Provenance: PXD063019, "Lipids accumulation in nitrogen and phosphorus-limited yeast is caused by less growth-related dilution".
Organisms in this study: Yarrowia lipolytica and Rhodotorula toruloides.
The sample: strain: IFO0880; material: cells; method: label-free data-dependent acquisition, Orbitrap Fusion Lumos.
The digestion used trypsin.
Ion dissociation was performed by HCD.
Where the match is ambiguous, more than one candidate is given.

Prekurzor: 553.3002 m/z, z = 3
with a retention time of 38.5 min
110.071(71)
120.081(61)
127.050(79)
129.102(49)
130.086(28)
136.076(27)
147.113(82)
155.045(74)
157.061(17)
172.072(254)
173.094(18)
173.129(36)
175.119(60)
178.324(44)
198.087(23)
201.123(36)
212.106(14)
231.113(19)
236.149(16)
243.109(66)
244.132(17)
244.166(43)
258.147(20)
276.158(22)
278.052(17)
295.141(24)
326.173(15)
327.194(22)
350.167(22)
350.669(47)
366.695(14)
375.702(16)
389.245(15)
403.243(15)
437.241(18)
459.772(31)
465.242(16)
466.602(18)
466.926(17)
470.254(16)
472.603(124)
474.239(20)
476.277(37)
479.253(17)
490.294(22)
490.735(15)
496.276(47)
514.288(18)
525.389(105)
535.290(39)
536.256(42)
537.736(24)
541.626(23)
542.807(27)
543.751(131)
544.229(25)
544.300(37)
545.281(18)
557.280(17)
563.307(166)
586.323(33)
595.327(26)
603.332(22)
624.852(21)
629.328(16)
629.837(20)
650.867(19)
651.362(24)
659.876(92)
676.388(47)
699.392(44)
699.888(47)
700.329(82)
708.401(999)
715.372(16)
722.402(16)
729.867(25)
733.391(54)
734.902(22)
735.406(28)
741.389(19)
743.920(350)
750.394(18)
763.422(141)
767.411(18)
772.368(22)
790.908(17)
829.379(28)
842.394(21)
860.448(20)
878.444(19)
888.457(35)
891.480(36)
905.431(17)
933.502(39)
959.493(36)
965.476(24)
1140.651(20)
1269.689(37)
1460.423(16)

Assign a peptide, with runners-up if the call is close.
{"GNAPLRGTQSLSSIEK": "99%"}

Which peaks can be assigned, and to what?
y1 147.113, y2 276.158, y3 389.245, y4 476.277, y5 563.307, y6 676.388, y7 763.422, y8 891.480, y11^2 603.332, y12^2 659.876, y13^2 708.401, y13^3 472.603, y14^2 743.920, b2 172.072, b3 243.109, b8 767.411, y1-H2O 129.102, y1-NH3 130.086, y2-H2O 258.147, y8-H2O^2 437.241, y12-H2O^2 650.867, y12-NH3^2 651.362, y13-H2O^2 699.392, y13-NH3^2 699.888, y14-H2O^2 734.902, y14-NH3^2 735.406, b2-NH3 155.045, b8-NH3 750.394, b8-NH3^2 375.702, b9-NH3 878.444, b10-NH3 965.476, int SL-CO 173.129, int SL 201.123